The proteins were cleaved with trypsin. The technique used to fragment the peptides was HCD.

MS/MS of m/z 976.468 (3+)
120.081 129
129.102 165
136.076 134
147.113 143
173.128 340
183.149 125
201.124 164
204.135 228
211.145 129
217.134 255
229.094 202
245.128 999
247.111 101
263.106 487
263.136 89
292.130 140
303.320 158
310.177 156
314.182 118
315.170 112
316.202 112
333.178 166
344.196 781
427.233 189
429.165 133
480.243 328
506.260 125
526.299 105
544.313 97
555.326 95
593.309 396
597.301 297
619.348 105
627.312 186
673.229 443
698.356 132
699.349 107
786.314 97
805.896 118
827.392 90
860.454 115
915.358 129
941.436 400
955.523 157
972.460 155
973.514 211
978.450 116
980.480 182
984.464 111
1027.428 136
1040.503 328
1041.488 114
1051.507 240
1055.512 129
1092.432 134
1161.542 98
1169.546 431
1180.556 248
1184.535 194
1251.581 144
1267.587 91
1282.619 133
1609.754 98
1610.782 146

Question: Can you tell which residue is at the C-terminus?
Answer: Lysine, i.e. K.

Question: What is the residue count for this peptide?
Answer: Number of residues: 26.

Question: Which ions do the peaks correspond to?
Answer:
147.113,y1
204.135,y2
333.178,y3
480.243,y4
627.312,y5
698.356,y6
827.392,y7
941.436,y8
1040.503,y9
1169.546,y10
1282.619,y11
506.260,b4
619.348,b5
860.454,b8
129.102,y1-H2O
315.170,y3-H2O
955.523,b9-H2O
673.229,PSEDED internal
120.081,imm. F
136.076,imm. Y

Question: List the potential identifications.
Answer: ITYQLGPSLPSEDEDIEVNEAFFEGK, 99%